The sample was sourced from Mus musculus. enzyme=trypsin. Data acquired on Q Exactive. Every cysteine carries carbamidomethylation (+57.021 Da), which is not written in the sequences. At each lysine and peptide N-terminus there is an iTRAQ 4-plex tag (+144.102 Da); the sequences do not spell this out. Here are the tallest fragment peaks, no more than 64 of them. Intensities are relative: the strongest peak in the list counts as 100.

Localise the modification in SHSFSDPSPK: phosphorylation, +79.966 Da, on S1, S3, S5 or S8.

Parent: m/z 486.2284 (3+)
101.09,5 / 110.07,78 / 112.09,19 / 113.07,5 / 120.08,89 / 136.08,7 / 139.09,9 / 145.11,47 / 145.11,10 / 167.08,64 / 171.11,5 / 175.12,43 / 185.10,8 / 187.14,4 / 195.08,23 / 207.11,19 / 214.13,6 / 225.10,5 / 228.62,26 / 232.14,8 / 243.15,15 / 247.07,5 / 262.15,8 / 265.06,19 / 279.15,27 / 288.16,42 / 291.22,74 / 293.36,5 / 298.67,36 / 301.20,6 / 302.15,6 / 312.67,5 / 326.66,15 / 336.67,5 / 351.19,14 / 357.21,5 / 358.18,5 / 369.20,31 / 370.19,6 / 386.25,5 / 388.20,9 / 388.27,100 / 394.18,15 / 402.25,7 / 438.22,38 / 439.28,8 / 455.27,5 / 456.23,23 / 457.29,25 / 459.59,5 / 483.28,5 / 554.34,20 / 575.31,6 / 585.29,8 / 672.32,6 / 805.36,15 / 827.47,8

The site of modification is S8; the peptide is SHSFSDPS(+79.97)PK. Placement on S8 fits y4++ at 326.66 and b6 at 805.36; placement on S5 does not. The site that agrees with b3++ at 228.62, b3 at 456.23 and b6 at 805.36 is S8 and not S3. b3++ at 228.62, b2 at 369.20 and b3 at 456.23 can be matched with the modification on S8, but not with it on S1.

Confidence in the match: 0.99
What each peak is: 388.27 (y2), 120.08 (immonium F), 110.07 (immonium H), 291.22 (y1), 145.11 (tag ion), 438.22 (b3-H2O), 369.20 (b2), 228.62 (b3++), 457.29 (y3-H3PO4), 456.23 (b3), 554.34 (y4-H3PO4), 265.06 (PS(+79.97) internal), 805.36 (b6), 394.18 (b6-H2O++), 326.66 (y4++), 351.19 (b2-H2O), 585.29 (b4-H2O), 232.14 (b1), 185.10 (b2++), 672.32 (b5-H2O), 302.15 (b4++), 225.10 (HS internal), 336.67 (b5-H2O++)